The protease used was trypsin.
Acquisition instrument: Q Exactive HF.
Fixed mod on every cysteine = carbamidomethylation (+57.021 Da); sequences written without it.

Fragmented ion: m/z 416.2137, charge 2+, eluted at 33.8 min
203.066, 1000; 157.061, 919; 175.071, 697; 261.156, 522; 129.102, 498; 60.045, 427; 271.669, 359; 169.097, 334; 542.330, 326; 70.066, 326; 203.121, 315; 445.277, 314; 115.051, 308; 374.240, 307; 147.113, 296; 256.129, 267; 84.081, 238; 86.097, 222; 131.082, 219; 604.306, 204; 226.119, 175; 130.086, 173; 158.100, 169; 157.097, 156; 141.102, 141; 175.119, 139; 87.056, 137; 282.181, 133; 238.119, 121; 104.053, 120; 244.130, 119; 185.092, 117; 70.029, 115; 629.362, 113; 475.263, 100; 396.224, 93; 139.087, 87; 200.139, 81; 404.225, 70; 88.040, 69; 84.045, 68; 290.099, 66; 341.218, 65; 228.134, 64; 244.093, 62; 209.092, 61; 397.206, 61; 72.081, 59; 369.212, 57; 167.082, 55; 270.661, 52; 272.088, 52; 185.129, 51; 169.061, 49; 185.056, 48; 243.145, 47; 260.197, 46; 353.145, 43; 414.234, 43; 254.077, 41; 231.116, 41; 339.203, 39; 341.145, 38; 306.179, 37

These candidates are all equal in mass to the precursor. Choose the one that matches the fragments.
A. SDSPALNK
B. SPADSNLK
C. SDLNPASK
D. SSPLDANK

A. Matched b and y ions stand at 9 for A, 5 for B, 3 for C and 3 for D.

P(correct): 0.99
Fragment assignments:
147.113,y1
261.156,y2
374.240,y3
445.277,y4
542.330,y5
271.669,y5++
629.362,y6
203.066,b2
290.099,b3
129.102,y1-H2O
130.086,y1-NH3
243.145,y2-H2O
244.130,y2-NH3
306.179,y6-H2O++
185.056,b2-H2O
272.088,b3-H2O
60.045,a1
175.071,a2
141.102,internal-PA-CO
157.097,internal-SP-CO
167.082,internal-SP-H2O
169.097,internal-PA
185.092,internal-SP
185.129,internal-AL
200.139,internal-LN-CO
228.134,internal-LN
238.119,internal-SPA-H2O
256.129,internal-SPA
282.181,internal-PAL
369.212,internal-SPAL
396.224,internal-PALN
70.066,imm(P)
84.081,imm(K-NH3)
86.097,imm(L/I)
87.056,imm(N)
88.040,imm(D)